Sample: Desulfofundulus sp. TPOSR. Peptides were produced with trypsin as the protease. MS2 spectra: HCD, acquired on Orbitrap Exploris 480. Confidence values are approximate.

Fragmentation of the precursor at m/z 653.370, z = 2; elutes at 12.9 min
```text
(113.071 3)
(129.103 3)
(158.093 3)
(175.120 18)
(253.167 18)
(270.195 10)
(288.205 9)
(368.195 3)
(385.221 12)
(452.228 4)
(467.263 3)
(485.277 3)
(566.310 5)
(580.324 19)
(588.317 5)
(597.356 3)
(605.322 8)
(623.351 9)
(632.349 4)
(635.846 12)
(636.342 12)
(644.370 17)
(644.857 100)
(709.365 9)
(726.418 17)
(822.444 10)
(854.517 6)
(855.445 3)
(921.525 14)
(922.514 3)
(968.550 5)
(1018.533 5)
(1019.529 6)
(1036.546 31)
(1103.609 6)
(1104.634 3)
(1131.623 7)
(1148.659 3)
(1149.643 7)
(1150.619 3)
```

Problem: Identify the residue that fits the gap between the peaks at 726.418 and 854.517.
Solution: A residue mass of 128.095, that of lysine (K), matches the observed gap of 128.099.

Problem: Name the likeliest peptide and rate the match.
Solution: LRDVIEKNYR
Confidence in the match: almost certain
Other contenders: none found

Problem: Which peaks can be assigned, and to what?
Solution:
  158.093 y1-17
  175.120 y1
  253.167 b2-17
  270.195 b2
  368.195 b3-17
  385.221 b3
  452.228 y3
  467.263 b4-17
  485.277 internal IEKN
  566.310 b9^2+
  580.324 y4
  588.317 y9-17^2+
  644.370 prec-18^2+
  644.857 prec-17^2+
  709.365 y5
  726.418 b6
  822.444 y6
  854.517 b7
  921.525 y7
  968.550 b8
  1018.533 y8-18
  1019.529 y8-17
  1036.546 y8
  1131.623 b9

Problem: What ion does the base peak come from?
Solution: m/z 644.857 is labelled prec-17^2+, which refers to the whole peptide after loss of ammonia.

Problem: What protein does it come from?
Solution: Small ribosomal subunit protein uS13 (rpsM, A0A6N7INM7, Desulfofundulus thermobenzoicus), residues 56 to 65 (not unique: other genes encoding it, 1).

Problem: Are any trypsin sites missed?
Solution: Missed cleavages: 2; C-terminal to R2 and K7.